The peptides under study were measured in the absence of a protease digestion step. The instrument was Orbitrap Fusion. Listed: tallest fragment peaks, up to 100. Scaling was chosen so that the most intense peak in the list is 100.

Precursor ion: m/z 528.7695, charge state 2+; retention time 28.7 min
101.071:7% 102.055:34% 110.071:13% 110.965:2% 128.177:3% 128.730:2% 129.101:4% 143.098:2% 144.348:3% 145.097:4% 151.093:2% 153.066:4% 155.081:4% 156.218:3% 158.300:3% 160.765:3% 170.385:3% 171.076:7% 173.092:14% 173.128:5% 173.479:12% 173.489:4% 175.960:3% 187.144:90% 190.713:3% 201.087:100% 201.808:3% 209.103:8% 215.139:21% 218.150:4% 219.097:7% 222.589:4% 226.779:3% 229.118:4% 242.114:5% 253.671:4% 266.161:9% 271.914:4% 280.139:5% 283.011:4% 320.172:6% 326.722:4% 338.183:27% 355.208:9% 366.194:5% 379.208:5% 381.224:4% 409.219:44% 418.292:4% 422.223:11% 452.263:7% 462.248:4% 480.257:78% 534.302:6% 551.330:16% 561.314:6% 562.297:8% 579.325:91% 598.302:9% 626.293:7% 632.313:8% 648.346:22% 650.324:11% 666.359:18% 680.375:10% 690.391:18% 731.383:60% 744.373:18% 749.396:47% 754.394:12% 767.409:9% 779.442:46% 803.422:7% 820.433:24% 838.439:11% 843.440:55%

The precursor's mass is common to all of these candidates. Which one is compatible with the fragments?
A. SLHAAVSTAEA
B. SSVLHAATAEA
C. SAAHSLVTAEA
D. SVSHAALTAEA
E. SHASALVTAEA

SLHAAVSTAEA, option A. Series b and y, matched ions: 8 for A, 4 for B, 4 for C, 4 for D and 4 for E.

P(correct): 99%
Marked peaks: 201.087 y2-H2O, 579.325 b6, 480.257 b5, 749.396 b8-H2O, 409.219 b4, 102.055 E immonium, 338.183 b3, 820.433 b9-H2O, 648.346 b7-H2O, 666.359 b7, 551.330 a6, 173.092 TA internal, 110.071 H immonium, 838.439 b9, 767.409 b8, 209.103 HA internal, 452.263 a5, 219.097 y2, 320.172 b3-H2O, 561.314 b6-H2O, 280.139 HAA internal, 379.208 HAAV internal, 173.128 a2, 155.081 TA-H2O internal, 381.224 a4, 462.248 b5-H2O, 145.097 TA-CO internal